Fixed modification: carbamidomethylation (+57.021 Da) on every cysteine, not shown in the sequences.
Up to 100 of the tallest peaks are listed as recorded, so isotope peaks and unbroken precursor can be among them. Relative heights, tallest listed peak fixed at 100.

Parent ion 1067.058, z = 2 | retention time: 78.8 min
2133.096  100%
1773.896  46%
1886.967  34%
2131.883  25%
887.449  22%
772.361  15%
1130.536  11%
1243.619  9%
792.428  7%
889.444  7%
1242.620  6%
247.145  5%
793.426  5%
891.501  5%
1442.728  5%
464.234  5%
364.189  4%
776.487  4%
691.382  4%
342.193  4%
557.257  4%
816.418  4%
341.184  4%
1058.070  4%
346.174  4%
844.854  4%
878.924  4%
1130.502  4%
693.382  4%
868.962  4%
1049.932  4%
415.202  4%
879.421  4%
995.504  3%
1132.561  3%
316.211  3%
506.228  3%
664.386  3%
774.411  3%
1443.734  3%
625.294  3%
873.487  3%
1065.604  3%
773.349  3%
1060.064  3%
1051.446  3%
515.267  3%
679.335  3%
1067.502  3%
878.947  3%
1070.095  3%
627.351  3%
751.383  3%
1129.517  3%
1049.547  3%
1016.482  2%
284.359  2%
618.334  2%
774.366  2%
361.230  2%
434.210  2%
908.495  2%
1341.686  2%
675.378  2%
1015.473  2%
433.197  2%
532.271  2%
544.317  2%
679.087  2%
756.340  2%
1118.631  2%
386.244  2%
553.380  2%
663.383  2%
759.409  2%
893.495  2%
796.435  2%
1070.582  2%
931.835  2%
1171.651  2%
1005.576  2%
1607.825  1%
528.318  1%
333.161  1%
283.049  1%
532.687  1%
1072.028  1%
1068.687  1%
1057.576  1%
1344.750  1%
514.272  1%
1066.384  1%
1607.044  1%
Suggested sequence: FVLPAYTVINGSVFYNSNK, probability 0.99
Mods: none
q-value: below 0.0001
From protein: Iron complex outermembrane recepter protein (SAMN05444388_10522, A0A1M5NIL7)
Protein positions: 752-770
Taxon: Flavobacterium johnsoniae
Precursor neutral mass: 2132.101 Da
Order not shown by the fragments: F1-V2, P4-A5, G11-V13, Y15-K19
Peak annotations: 247.145 is b2, 346.174 is internal YTV-H2O, 364.189 is internal YTV, 528.318 is b5, 625.294 is y5, 663.383 is a6, 691.382 is b6, 772.361 is y6, 774.411 is b7-H2O, 792.428 is b7, 793.426 is b7+i, 873.487 is b8-H2O, 878.924 is y16-NH3^2, 879.421 is y16-NH3^2+i, 887.449 is y16^2, 891.501 is b8, 1015.473 is y9, 1016.482 is y9+i, 1118.631 is b10, 1129.517 is y10, 1242.620 is y11, 1243.619 is y11+i, 1341.686 is y12, 1442.728 is y13, 1443.734 is y13+i, 1773.896 is y16, 1886.967 is y17, 2133.096 is parent

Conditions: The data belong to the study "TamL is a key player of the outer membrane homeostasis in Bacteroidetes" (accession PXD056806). Sample source (organism): Flavobacterium johnsoniae. Recorded for this sample: medium: CYE medium. Enzymatic digestion was performed using trypsin. Measured on timsTOF Pro.